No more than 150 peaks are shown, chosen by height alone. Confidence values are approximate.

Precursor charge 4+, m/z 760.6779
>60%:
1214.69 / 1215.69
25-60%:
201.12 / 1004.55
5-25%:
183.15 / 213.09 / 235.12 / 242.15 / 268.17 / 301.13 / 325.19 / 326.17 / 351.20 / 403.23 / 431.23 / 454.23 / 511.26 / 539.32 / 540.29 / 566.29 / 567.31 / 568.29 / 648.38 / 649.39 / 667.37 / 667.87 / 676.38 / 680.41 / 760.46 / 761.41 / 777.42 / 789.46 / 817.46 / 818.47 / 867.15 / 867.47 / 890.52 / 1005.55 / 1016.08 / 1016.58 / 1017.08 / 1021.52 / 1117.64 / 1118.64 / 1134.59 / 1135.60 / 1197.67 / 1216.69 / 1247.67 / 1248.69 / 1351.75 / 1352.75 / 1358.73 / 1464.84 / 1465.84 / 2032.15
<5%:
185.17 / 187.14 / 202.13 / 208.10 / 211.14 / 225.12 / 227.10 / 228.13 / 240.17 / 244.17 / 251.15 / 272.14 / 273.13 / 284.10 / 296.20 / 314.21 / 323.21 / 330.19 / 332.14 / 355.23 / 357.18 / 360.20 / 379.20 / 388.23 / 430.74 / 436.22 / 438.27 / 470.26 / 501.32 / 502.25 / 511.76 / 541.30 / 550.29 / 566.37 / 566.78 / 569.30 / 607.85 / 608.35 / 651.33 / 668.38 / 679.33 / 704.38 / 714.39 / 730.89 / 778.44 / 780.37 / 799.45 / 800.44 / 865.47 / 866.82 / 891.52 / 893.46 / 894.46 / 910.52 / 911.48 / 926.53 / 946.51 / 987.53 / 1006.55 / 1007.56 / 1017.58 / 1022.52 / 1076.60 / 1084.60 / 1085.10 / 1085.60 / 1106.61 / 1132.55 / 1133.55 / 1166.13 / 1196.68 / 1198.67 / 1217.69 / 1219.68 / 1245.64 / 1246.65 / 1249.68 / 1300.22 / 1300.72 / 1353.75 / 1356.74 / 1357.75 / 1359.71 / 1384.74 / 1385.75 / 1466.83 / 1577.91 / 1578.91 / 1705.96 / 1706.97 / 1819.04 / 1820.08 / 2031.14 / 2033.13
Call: TVIQPGIYHPDIQLLHPINLEFLVNR 0.99
Error: +3.9 ppm; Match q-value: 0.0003; From protein: Intermembrane lipid transfer protein VPS13C (VPS13C, Q709C8); Location: 1304-1329; Neutral mass: 3038.682 Da
Identified fragments: 1214.69 -> y10 | 1215.69 -> y10 M+1 | 201.12 -> b2 | 1004.55 -> y8 | 1351.75 -> y11 | 568.29 -> internal PGIYH | 1216.69 -> y10 M+2 | 648.38 -> y5 | 1352.75 -> y11 M+1 | 1016.08 -> y17++ | 1016.58 -> y17++ M+1 | 1005.55 -> y8 M+1 | 242.15 -> internal IQ | 268.17 -> internal PGI | 567.31 -> internal PDIQL | 301.13 -> internal YH | 1117.64 -> y9 | 183.15 -> internal PI-CO | 454.23 -> internal PDIQ | 325.19 -> internal PIN | 1464.84 -> y12 | 890.52 -> y7 | 431.23 -> internal PGIY | 777.42 -> y6 | 213.09 -> internal PD | 235.12 -> internal HP | 667.37 -> y11-H2O++ | 326.17 -> internal PDI | 2032.15 -> y17 M+1 | 867.15 -> y22+++ M+1 | 1465.84 -> y12 M+1 | 1017.08 -> y17++ M+2 | 1118.64 -> y9 M+1 | 539.32 -> b5 | 676.38 -> y11++ | 789.46 -> y13++ | 667.87 -> y11-H2O++ M+1 | 649.39 -> y5 M+1 | 1197.67 -> y10-NH3 | 388.23 -> y3 | 1353.75 -> y11 M+2 | 273.13 -> internal YH-CO | 987.53 -> y8-NH3 | 2031.14 -> y17 | 211.14 -> internal PI | 1578.91 -> y13 M+1 | 314.21 -> b3 | 355.23 -> internal IQL | 1198.67 -> y10-NH3 M+1 | 866.82 -> y22+++ | 501.32 -> y4 | 357.18 -> internal DIQ | 1085.60 -> y18++ M+2 | 1577.91 -> y13 | 202.13 -> b2 M+1 | 1085.10 -> y18++ M+1 | 714.39 -> internal PINLEF | 1084.60 -> y18++ | 272.14 -> y2-NH3 | 1217.69 -> y10 M+3 | 1106.61 -> b10 | 608.35 -> y10++ M+1 | 1706.97 -> y14 M+1 | 1007.56 -> y17-NH3++ | 668.38 -> y11-H2O++ M+2 | 1466.83 -> y12 M+2 | 438.27 -> internal VIQP | 228.13 -> internal IN | 251.15 -> internal LH | 470.26 -> internal DIQL | 1017.58 -> y17++ M+3 | 1819.04 -> y15 | 1166.13 -> y19++ | 1196.68 -> y10-H2O | 1705.96 -> y14 | 607.85 -> y10++ | 296.20 -> b3-H2O

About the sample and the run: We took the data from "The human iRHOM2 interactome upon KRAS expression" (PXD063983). This one is from Homo sapiens. Sample details: material: cells (anti-HA immunoprecipitate); genotype: empty vector; treatment: KRAS G12V expression; medium: DMEM high glucose with 10% FBS; extract: anti-HA pull-down, on-bead tryptic digest. The digest was prepared with trypsin. Fragment spectra were generated by HCD and measured on Q Exactive.